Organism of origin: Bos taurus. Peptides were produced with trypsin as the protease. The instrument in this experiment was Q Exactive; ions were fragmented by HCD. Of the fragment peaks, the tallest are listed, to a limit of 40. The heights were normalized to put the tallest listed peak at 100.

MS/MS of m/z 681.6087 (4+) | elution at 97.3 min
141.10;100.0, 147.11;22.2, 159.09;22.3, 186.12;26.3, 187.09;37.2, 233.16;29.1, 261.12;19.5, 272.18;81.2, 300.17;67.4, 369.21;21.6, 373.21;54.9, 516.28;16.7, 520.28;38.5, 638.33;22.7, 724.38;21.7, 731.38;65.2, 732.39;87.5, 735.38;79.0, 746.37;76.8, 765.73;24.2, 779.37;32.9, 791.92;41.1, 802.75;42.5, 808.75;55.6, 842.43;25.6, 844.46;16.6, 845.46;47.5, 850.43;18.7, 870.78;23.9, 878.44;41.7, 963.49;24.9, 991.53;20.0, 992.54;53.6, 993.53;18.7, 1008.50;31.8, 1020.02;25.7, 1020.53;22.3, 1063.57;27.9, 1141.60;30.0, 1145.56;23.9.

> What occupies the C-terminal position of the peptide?
K, lysine.

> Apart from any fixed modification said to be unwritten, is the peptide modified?
No, none.

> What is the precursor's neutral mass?
Mass (neutral) 2722.406 Da, computed as (m/z − 1.00728) × 4.

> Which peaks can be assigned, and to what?
147.11 y1, 159.09 immonium W, 186.12 GK internal, 272.18 a2, 300.17 b2, 373.21 y3, 520.28 y4, 724.38 PVQHYV internal, 735.38 y12^2+, 746.37 y6, 765.73 y20^3+, 791.92 y13^2+, 808.75 y21^3+, 870.78 y22^3+, 963.49 y16^2+, 1008.50 y8, 1020.02 y17^2+, 1141.60 b10, 1145.56 y9

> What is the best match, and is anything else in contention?
LWEAGKLDLDIPVQHYVPEFPEK
Chance of being right: 99%

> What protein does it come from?
Serine beta-lactamase-like protein LACTB, mitochondrial (LACTB, P83095), residues 179 to 201.

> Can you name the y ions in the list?
y1, y3, y4, y6, y8, y9, y12, y13, y16, y17, y20, y21 and y22.